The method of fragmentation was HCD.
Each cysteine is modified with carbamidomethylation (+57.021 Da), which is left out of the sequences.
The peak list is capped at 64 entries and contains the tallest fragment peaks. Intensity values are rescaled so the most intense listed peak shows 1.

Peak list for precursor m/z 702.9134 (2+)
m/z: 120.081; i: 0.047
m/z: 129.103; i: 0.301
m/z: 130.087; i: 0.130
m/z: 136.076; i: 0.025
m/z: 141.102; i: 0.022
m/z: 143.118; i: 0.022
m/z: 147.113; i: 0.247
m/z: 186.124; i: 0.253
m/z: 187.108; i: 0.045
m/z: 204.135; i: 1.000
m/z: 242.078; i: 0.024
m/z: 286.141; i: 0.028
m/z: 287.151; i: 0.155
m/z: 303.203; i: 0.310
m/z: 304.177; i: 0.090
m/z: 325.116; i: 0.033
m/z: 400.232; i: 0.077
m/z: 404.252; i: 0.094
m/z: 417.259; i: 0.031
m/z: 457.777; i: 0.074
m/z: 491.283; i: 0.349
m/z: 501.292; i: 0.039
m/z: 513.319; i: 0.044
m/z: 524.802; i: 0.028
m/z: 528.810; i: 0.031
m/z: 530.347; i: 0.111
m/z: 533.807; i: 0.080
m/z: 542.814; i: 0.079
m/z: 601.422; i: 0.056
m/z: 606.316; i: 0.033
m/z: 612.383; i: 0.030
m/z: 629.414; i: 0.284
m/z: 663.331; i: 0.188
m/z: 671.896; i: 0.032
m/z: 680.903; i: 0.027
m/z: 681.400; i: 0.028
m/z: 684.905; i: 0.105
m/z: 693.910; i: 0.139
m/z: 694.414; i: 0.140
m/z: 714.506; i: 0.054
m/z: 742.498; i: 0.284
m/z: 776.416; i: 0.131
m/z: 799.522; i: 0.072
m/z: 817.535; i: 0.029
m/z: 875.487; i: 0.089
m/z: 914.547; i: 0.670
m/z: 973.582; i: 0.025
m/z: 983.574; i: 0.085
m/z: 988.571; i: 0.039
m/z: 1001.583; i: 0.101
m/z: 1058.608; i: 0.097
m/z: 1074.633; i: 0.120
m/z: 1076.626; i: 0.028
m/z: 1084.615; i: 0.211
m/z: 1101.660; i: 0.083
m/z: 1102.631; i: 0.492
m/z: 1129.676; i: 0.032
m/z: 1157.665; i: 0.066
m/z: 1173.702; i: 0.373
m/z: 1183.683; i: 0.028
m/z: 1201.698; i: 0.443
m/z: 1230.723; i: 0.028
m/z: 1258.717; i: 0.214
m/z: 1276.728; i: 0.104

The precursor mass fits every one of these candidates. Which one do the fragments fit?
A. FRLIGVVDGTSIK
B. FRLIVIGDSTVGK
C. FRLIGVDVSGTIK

B (FRLIVIGDSTVGK). The number of matched b and y ions is 9 for A, 24 for B and 8 for C.

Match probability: 0.99
Marked peaks: 204.135 y(2), 914.547 b(8), 1102.631 b(10), 1201.698 b(11), 1173.702 a(11), 491.283 y(5), 303.203 y(3), 129.103 y(1)-H2O, 742.498 b(6), 629.414 b(5), 186.124 y(2)-H2O, 147.113 y(1), 1258.717 b(12), 1084.615 b(10)-H2O, 663.331 y(7), 287.151 b(2)-NH3, 694.414 prec-H2O^2 isotope, 693.910 prec-H2O^2, 776.416 y(8), 130.087 y(1)-NH3, 1074.633 a(10), 530.347 b(4), 1001.583 b(9), 404.252 y(4), 304.177 b(2), 875.487 y(9), 983.574 b(9)-H2O, 1101.660 y(11), 542.814 b(10)-H2O^2, 400.232 b(3)-NH3, 457.777 b(8)^2, 799.522 b(7), 601.422 a(5), 714.506 a(6), 120.081 imm(F), 187.108 y(2)-NH3, 513.319 b(4)-NH3, 988.571 y(10), 501.292 b(9)^2, 606.316 y(6), 417.259 b(3), 612.383 b(5)-NH3, 1183.683 b(11)-H2O, 286.141 IGD internal, 1230.723 a(12), 973.582 a(9)